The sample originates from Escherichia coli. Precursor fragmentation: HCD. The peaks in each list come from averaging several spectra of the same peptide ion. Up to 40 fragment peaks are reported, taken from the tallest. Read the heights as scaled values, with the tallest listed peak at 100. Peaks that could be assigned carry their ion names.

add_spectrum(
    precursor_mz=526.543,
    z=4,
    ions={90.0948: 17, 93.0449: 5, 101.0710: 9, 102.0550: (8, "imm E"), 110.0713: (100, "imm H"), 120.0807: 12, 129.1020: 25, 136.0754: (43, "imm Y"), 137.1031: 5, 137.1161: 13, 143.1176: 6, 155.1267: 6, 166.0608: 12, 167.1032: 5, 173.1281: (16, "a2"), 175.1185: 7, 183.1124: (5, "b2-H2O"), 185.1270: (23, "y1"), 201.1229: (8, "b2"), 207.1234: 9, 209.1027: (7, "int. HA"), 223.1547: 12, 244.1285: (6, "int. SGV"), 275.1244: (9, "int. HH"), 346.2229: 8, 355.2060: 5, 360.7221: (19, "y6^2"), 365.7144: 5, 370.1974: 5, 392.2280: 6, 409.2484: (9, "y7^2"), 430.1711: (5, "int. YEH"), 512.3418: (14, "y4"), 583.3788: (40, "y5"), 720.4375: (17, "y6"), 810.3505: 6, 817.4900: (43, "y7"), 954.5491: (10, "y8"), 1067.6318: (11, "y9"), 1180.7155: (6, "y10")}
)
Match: LSGVYEHHILHPHALLTR[Label:13C(6)15N(4)] (prob. 0.99)
Share of listed intensity explained: 69%
Species: Escherichia coli
Order not fixed by the main ion series: L1-S2, G3-H8, L15-T17